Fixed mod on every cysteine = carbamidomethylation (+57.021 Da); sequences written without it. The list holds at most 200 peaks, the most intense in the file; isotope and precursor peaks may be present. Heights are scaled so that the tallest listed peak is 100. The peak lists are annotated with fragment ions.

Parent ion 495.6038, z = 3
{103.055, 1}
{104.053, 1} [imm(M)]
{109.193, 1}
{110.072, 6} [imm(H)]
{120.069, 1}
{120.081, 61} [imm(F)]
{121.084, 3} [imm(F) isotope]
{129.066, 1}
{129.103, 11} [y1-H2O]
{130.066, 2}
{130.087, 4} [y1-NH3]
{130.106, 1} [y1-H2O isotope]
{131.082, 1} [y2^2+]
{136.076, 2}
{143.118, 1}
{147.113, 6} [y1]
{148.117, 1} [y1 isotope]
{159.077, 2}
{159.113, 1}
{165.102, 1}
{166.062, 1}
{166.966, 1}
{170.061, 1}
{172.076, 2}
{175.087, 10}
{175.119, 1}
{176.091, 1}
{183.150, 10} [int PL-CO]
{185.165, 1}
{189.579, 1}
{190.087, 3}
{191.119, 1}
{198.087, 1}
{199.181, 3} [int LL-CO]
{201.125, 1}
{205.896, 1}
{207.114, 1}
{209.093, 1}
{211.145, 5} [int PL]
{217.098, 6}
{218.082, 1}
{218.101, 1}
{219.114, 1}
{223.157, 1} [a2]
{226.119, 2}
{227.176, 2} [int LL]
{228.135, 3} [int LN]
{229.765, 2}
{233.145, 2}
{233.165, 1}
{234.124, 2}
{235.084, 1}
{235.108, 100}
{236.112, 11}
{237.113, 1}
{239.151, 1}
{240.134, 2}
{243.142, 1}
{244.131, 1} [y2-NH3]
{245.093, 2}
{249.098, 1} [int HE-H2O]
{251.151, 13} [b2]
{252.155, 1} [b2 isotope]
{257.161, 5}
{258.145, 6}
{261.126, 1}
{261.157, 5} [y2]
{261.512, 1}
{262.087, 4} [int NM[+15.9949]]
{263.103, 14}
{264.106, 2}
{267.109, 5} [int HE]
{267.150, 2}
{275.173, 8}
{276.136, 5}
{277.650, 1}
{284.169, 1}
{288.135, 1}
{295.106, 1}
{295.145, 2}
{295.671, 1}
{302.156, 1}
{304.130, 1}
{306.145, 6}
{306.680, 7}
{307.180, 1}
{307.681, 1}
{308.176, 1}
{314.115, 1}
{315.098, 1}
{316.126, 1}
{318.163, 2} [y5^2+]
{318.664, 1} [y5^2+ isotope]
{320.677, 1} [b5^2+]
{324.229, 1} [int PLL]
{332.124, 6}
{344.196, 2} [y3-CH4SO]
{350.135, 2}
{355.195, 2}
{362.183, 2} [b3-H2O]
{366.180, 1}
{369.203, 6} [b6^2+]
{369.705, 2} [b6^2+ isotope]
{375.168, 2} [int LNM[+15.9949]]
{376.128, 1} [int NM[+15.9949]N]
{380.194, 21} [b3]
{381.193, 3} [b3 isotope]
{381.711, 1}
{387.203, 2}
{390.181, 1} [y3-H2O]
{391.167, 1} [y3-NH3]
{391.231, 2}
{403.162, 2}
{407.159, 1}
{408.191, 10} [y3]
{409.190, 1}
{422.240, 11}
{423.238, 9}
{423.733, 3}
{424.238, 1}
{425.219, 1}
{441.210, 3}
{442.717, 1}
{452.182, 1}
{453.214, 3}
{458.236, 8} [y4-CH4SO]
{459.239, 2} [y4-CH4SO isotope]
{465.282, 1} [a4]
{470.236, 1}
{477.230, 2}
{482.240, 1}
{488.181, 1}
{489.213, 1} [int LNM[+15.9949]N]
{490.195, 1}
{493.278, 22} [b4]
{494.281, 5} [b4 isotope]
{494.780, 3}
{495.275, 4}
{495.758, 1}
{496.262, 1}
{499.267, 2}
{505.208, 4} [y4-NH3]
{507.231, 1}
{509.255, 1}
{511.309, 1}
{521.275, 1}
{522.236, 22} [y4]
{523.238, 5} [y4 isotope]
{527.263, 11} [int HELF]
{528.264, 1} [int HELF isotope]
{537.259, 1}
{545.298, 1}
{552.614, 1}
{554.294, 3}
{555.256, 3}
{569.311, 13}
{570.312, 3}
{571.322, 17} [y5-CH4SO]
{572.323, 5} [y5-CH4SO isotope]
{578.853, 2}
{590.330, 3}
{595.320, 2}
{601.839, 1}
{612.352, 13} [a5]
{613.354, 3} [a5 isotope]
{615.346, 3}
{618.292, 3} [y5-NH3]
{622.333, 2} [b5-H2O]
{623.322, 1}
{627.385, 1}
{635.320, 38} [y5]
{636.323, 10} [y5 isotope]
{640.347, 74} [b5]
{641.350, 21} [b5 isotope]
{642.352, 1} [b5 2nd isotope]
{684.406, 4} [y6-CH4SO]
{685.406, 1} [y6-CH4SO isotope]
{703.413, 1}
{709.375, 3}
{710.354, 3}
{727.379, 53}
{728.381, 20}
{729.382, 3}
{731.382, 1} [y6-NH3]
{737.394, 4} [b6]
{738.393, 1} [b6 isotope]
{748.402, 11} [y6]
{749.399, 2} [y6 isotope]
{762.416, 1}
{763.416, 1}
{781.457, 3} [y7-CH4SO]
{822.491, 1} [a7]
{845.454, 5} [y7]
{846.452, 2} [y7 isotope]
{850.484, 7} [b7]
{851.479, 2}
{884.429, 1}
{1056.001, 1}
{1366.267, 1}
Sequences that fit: {"IHELFPLLNM[+15.9949]NK": "99%"}
Calculated monoisotopic mass: 1483.7857 Da
Precursor error: +2.6 ppm
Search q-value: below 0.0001
Protein: Dimethylglycine dehydrogenase, mitochondrial (Dmgdh, Q9DBT9)
Observed mass: 1483.790 Da
Stretches of unproven order: I1-H2

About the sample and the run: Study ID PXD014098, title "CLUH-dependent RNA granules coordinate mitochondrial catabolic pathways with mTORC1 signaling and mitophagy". This one is from Mus musculus. Sample details: material: primary hepatocytes; genotype: liver-specific Cluh knockout. The digest was prepared with trypsin. Instrument: Q Exactive, HCD.